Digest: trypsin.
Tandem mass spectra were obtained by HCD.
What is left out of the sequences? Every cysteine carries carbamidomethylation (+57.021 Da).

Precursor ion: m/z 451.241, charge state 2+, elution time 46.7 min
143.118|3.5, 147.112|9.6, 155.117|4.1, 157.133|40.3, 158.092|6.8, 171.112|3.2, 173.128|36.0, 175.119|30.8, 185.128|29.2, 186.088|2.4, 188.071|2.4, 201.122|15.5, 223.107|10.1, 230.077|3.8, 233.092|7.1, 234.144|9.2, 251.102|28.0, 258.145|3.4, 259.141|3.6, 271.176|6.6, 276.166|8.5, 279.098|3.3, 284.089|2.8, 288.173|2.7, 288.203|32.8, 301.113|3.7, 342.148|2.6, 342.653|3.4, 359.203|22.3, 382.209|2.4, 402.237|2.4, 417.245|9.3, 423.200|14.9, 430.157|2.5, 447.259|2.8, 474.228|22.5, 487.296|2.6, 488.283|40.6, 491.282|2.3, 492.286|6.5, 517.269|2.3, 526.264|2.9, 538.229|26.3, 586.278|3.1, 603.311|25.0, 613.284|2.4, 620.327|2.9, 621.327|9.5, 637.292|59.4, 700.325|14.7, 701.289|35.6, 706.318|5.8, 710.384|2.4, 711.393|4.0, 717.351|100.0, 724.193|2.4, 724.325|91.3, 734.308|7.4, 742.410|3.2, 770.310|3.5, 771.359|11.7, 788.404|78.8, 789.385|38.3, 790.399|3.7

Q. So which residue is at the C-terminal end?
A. It is arginine (R).

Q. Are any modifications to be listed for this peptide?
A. None to report.

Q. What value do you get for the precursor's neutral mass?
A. With 1.00728 as the proton mass, (m/z − 1.00728) × 2 = 900.467 Da.

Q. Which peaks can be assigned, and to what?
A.
* 175.119 = y1 +R
* 288.203 = y2 +L
* 417.245 = y3 +E
* 488.283 = y4 +A
* 603.311 = y5 +D
* 717.351 = y6 +N
* 185.128 = b2 +IA
* 158.092 = y1-NH3
* 586.278 = y5-NH3
* 700.325 = y6-NH3
* 771.359 = y7-NH3
* 157.133 = a2
* 271.176 = a3
* 186.088 = internal-AN
* 230.077 = internal-ND
* 301.113 = internal-AND
* 430.157 = internal-NDAE

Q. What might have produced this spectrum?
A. IANDAELR
Probability correct: 99%
Lower-ranked matches: none found

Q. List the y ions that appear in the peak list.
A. y1, y2, y3, y4, y5 and y6.

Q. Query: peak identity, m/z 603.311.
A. m/z 603.311 is y5: the last 5 residues (DAELR), charge 1+.

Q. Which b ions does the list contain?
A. b2.

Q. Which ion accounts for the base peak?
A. Peak at m/z 717.351, assigned y6: the last 6 residues (NDAELR), charge 1+.